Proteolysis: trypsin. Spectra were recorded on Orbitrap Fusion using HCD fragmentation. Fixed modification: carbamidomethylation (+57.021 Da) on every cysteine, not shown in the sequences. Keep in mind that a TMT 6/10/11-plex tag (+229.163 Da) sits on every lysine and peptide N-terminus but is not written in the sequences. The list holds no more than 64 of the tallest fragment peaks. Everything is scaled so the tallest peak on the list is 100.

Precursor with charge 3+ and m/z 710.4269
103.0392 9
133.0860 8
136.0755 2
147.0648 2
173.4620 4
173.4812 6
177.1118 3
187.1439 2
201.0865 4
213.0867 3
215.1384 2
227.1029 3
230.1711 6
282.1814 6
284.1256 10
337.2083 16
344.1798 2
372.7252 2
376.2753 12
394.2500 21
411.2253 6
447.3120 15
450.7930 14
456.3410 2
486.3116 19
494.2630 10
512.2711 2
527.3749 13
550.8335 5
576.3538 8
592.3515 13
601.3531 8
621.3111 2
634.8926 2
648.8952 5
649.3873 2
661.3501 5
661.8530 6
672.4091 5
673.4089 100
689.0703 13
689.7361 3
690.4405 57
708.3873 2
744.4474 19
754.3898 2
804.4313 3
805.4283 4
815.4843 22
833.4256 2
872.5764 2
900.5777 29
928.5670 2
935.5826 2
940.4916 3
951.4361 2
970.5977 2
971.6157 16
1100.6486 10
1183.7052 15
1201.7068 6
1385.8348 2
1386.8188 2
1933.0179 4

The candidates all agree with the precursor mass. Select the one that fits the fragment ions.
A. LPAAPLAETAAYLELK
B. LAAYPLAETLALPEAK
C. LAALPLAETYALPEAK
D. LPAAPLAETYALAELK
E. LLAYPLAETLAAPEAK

Answer: E
In terms of matched b and y ions, the counts are 1 for A, 6 for B, 5 for C, 1 for D and 17 for E.

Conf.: high, 99%
Marked peaks: immonium Y = 136.0755, int(TL-CO) = 187.1439, int(AE) = 201.0865, int(TL) = 215.1384, int(PE) = 227.1029, intact tag = 230.1711, int(PLA) = 282.1814, y4++ = 337.2083, int(ETL) = 344.1798, y5++ = 372.7252, y1+ = 376.2753, int(PLAE) = 411.2253, y2+ = 447.3120, b2+ = 456.3410, int(PLAET) = 512.2711, b3+ = 527.3749, y3+ = 576.3538, y4+ = 673.4089, b4+ = 690.4405, y5+ = 744.4474, y6+ = 815.4843, a6+ = 872.5764, b6+ = 900.5777, y7+ = 928.5670, b7+ = 971.6157, b8+ = 1100.6486, b9-H2O+ = 1183.7052, b9+ = 1201.7068, b11+ = 1385.8348